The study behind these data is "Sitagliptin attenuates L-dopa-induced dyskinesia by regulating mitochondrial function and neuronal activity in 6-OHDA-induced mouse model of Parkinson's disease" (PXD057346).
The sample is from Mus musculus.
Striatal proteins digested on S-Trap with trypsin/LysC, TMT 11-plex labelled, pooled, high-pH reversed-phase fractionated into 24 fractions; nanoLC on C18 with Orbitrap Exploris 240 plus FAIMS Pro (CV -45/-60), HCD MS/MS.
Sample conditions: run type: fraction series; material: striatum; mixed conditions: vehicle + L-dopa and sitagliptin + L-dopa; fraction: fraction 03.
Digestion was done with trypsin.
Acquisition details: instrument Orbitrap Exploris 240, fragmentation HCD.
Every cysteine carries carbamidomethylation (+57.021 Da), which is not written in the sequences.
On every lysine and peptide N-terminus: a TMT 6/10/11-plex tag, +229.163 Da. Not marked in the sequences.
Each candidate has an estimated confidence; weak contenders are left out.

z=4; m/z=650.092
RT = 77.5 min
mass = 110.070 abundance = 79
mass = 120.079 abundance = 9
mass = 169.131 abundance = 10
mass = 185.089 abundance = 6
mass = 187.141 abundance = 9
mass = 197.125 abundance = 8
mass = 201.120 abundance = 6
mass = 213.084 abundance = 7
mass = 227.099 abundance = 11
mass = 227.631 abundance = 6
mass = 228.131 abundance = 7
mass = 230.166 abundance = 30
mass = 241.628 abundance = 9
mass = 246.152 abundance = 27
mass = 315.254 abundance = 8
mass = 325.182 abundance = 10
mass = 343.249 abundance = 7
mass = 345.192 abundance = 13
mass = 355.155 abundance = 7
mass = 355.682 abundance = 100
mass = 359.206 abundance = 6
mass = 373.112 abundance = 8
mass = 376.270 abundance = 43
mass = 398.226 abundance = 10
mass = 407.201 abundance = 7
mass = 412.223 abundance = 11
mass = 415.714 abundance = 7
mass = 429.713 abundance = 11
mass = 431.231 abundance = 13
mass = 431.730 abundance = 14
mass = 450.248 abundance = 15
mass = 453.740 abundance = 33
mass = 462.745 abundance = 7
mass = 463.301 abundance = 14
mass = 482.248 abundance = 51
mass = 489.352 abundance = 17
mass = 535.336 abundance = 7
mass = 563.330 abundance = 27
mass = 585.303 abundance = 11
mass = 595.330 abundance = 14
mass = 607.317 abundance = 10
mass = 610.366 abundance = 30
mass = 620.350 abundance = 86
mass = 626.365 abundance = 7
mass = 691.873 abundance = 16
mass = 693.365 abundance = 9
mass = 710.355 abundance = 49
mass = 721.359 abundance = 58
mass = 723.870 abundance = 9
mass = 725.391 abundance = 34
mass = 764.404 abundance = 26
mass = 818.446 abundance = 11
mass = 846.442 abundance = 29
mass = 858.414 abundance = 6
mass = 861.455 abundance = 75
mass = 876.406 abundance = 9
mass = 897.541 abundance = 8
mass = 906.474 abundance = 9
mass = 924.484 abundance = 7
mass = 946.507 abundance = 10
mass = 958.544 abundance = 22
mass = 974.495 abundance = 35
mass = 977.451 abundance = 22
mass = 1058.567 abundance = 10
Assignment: DHIDITINPVQM[+15.9949]LHDFSK (0.99)
PTMs: oxidation on M12 | Molecular formula: C110[13C]8H187N27[15N]2O34S | Theoretical neutral mass: 2596.3725 Da | Matched intensity: 49% | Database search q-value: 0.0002 | Measured neutral mass: 2596.339 Da | Order not shown by the fragments: I7-N8, P9-L13
What each peak is:
* 376.270 = y1
* 463.301 = y2
* 610.366 = y3
* 725.391 = y4
* 431.730 = y5(2+)
* 723.870 = y10(2+)
* 345.192 = b1
* 482.248 = b2
* 241.628 = b2(2+)
* 595.330 = b3
* 710.355 = b4
* 355.682 = b4(2+)
* 412.223 = b5(2+)
* 924.484 = b6
* 462.745 = b6(2+)
* 1058.567 = y7-CH4SO
* 691.873 = y10-CH4SO(2+)
* 906.474 = b6-H2O
* 453.740 = b6-H2O(2+)
* 169.131 = PV-CO internal
* 197.125 = PV internal
* 228.131 = IN internal
* 325.182 = INP internal
* 110.070 = immonium H
* 120.079 = immonium F
* 230.166 = tag ion